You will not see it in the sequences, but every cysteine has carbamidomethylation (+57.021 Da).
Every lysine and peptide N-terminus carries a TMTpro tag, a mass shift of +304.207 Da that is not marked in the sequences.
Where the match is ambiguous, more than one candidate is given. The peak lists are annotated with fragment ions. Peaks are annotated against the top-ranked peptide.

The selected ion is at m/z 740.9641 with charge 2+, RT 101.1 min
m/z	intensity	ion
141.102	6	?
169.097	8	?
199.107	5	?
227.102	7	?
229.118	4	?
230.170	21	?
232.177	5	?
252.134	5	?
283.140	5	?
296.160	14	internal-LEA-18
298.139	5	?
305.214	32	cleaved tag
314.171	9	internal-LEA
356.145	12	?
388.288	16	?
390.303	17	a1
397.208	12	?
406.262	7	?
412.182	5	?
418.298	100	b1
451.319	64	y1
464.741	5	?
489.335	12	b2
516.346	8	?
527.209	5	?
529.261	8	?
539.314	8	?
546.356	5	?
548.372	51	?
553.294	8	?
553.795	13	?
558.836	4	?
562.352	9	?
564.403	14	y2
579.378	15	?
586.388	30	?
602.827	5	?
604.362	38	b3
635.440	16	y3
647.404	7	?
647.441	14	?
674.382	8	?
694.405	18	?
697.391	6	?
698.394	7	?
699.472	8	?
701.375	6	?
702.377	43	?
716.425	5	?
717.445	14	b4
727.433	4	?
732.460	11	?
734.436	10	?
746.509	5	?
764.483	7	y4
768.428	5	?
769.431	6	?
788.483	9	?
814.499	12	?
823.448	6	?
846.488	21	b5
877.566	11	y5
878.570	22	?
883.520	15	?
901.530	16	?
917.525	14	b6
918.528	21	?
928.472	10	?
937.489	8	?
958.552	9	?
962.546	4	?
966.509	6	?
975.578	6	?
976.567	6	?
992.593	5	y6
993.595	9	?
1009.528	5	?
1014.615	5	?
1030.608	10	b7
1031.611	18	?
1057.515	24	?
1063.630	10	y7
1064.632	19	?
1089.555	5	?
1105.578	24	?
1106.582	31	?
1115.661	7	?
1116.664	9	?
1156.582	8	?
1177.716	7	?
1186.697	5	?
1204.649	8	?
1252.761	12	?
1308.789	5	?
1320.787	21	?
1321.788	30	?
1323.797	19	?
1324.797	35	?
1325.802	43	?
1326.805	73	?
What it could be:
* LADLEALK, 85%
* IADIEALK, 15%
Modifications: only the fixed ones
Elemental formula: C55[13C]14H119N11[15N]4O19
Precursor mass error: -1.4 ppm
Explained intensity: 28%
Bond coverage: 7 of 7
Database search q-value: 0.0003

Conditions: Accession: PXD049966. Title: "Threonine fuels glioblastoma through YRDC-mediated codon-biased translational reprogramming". The sample originates from Homo sapiens. Proteolytic enzyme: trypsin. Precursors were fragmented using HCD; instrument: Orbitrap Fusion Lumos.